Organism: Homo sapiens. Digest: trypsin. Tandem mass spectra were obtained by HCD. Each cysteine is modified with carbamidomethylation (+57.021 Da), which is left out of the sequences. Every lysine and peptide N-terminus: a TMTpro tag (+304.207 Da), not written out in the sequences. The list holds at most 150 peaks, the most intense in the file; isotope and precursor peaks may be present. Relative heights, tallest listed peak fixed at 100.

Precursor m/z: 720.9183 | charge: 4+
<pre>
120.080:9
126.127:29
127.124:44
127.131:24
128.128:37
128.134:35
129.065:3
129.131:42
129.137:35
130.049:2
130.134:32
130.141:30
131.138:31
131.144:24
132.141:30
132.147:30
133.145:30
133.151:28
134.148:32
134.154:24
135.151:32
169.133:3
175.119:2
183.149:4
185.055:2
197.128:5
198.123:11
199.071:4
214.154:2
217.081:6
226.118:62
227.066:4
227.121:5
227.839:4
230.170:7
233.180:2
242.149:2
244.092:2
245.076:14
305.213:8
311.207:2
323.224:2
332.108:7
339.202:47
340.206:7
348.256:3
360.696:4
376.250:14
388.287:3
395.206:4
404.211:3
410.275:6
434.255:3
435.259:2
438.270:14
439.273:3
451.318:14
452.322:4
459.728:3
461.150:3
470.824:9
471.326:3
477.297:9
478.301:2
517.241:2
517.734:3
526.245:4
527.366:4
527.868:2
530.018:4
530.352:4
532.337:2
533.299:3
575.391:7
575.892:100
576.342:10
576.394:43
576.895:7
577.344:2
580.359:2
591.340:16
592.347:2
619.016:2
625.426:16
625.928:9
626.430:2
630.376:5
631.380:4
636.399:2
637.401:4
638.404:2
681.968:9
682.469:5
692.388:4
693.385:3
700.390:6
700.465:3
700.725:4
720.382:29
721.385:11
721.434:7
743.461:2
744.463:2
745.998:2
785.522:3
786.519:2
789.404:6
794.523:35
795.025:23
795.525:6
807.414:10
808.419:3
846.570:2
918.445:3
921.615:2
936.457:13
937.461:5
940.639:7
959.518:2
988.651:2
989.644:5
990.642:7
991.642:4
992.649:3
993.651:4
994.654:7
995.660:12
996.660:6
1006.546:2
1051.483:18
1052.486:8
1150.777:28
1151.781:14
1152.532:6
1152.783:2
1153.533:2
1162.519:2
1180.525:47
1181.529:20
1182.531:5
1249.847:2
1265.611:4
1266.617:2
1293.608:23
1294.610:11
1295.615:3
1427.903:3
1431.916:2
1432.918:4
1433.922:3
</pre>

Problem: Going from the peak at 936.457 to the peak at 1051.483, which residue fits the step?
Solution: Observed difference: 115.026. Matching residue: aspartate (D). Residue mass: 115.027.

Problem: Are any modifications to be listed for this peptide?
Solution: No, none.

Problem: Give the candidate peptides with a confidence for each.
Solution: ATNESEDEIPQLVPIGKK (confidence 99%)

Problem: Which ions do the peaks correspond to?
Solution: 126.127 (reporter ion); 127.124 (reporter ion); 127.131 (reporter ion); 128.128 (reporter ion); 128.134 (reporter ion); 129.131 (reporter ion); 129.137 (reporter ion); 130.134 (reporter ion); 130.141 (reporter ion); 131.138 (reporter ion); 131.144 (reporter ion); 132.141 (reporter ion); 132.147 (reporter ion); 133.145 (reporter ion); 133.151 (reporter ion); 134.148 (reporter ion); 134.154 (reporter ion); 135.151 (reporter ion); 169.133 (int VP-CO); 197.128 (int VP); 198.123 (int PQ-CO); 199.071 (int ES-H2O); 214.154 (int QL-CO); 217.081 (int ES); 226.118 (int PQ); 227.066 (int ED-H2O); 227.121 (int PQ isotope); 242.149 (int QL); 244.092 (int NE); 245.076 (int ED); 305.213 (whole tag); 332.108 (int SED); 339.202 (int IPQ); 340.206 (int IPQ isotope); 348.256 (a1); 376.250 (b1); 438.270 (int PQLV); 439.273 (int PQLV isotope); 451.318 (y1); 452.322 (y1 isotope); 461.150 (int ESED); 470.824 (y3 2+); 471.326 (y3 2+ isotope); 477.297 (b2); 478.301 (b2 isotope); 527.366 (y4 2+); 527.868 (y4 2+ isotope); 530.018 (y9 3+); 530.352 (y9 3+ isotope); 575.892 (y5 2+); 576.394 (y5 2+ isotope); 576.895 (y5 2+ 2nd isotope); 591.340 (b3); 592.347 (b3 isotope); 625.426 (y6 2+); 625.928 (y6 2+ isotope); 626.430 (y6 2+ 2nd isotope); 681.968 (y7 2+); 682.469 (y7 2+ isotope); 700.465 (int PIGK); 745.998 (y8 2+); 789.404 (b5-H2O); 794.523 (y9 2+); 795.025 (y9 2+ isotope); 795.525 (y9 2+ 2nd isotope); 807.414 (b5); 808.419 (b5 isotope); 918.445 (b6-H2O); 936.457 (b6); 937.461 (b6 isotope); 940.639 (y3); 1051.483 (b7); 1052.486 (b7 isotope); 1150.777 (y5); 1151.781 (y5 isotope); 1152.532 (a8); 1152.783 (y5 2nd isotope); 1153.533 (a8 isotope); 1162.519 (b8-H2O); 1180.525 (b8); 1181.529 (b8 isotope); 1182.531 (b8 2nd isotope); 1249.847 (y6); 1265.611 (a9); 1266.617 (a9 isotope); 1293.608 (b9); 1294.610 (b9 isotope); 1295.615 (b9 2nd isotope)

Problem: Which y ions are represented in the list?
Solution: y1, y3, y4, y5, y6, y7, y8 and y9.

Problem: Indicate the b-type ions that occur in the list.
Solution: b1, b2, b3, b5, b6, b7, b8 and b9.

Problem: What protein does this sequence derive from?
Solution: Ribosomal L1 domain-containing protein 1 (RSL1D1, O76021), residues 357 to 374.

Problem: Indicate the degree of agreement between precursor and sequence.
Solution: By calculation the m/z is 720.9179, which means an error of +0.5 ppm.